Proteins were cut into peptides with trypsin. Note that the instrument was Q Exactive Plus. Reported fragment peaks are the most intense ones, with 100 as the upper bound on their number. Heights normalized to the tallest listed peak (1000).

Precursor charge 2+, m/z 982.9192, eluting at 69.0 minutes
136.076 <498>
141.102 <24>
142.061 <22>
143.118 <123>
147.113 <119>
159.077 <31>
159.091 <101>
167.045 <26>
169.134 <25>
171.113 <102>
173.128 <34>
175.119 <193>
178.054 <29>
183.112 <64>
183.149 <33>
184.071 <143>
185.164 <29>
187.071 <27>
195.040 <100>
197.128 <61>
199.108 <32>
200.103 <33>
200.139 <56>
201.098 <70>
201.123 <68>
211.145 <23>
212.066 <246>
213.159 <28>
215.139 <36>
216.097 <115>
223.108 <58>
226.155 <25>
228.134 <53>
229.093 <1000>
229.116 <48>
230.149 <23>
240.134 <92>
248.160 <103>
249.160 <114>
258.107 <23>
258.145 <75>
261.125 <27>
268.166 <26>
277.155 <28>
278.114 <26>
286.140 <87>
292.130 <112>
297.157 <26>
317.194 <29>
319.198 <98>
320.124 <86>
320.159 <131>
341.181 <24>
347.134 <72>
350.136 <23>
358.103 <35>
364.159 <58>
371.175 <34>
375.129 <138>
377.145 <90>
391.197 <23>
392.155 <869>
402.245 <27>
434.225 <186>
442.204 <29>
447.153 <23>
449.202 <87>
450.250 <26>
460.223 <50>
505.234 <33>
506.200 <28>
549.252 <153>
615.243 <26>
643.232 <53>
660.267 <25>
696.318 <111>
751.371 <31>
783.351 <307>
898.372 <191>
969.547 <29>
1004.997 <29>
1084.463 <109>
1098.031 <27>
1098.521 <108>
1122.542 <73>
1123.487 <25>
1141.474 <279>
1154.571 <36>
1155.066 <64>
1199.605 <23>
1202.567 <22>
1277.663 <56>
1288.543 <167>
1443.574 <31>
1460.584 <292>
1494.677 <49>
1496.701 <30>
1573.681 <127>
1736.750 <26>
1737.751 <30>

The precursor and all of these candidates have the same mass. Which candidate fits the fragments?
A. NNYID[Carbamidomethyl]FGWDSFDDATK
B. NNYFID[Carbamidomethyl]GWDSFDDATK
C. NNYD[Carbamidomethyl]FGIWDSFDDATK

A, namely NNYID[Carbamidomethyl]FGWDSFDDATK.

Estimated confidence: good
Labelled peaks: 147.11 y1, 248.16 y2, 319.20 y3, 434.23 y4, 549.25 y5, 696.32 y6, 783.35 y7, 898.37 y8, 1084.46 y9, 1141.47 y10, 1288.54 y11, 1460.58 y12, 1573.68 y13, 1736.75 y14, 229.09 b2, 392.16 b3, 505.23 b4, 230.15 y2-H2O, 1443.57 y12-NH3, 212.07 b2-NH3, 375.13 b3-NH3, 660.27 b5-NH3, 201.10 a2, 364.16 a3, 159.08 internal DA-CO, 187.07 internal DA, 249.16 internal YI-CO, 258.15 internal ID[Carbamidomethyl]-CO, 277.16 internal YI, 278.11 internal NY, 286.14 internal ID[Carbamidomethyl], 292.13 internal D[Carbamidomethyl]F-CO, 320.12 internal D[Carbamidomethyl]F, 350.14 internal DSF, 377.15 internal D[Carbamidomethyl]FG, 391.20 internal NYI, 449.20 internal YID[Carbamidomethyl], 506.20 internal FGWD, 136.08 imm. Y, 159.09 imm. W, 1737.75 y14 13C